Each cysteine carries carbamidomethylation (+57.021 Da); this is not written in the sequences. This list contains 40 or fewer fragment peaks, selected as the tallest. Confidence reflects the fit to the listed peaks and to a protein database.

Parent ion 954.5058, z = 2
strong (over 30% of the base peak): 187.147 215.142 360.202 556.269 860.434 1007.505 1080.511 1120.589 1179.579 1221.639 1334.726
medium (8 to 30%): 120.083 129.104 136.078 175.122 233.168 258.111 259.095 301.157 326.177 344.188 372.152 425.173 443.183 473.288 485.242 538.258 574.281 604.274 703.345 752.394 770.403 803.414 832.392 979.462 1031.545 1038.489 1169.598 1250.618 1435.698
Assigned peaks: y1+ (175.122), y3+ (360.202), y4+ (473.288), y8+ (803.414), y9+ (860.434), y10+ (1007.505), y11+ (1120.589), y12+ (1221.639), y13+ (1334.726), b2+ (259.095), b5+ (574.281), b14+ (1435.698), b4-H2O+ (443.183), b5-H2O+ (556.269), b7-H2O+ (770.403), immonium F (120.083)
Candidates:
1. EETTLITIFGGTGDLANR - 99%
Modified residues: none
Molecular formula: C82H134N22O30
Theoretical neutral mass: 1906.9636 Da
Error: +17.5 ppm
Matched intensity: 52%
Backbone bonds with an ion: 10 of 17
From protein: Glucose-6-phosphate 1-dehydrogenase (zwf, A0A1D2LZM3)
Taxon: Brochothrix thermosphacta
Further peaks fit a co-eluting peptide: TLEEGQAVTFEVEDGQR (2+, m/z 954.47): b2+ (215.142), b3+ (344.188), y5+ (604.274), y6+ (703.345), y7+ (832.392), y8+ (979.462), y9+ (1080.511), y10+ (1179.579), y11+ (1250.618)

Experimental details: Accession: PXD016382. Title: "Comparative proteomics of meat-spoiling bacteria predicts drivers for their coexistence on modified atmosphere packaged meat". Experimental condition: material: bacterial cells; medium: meat simulation medium; time: exponential growth phase. Protease: trypsin. MS/MS on Q Exactive HF-X, fragmentation by HCD.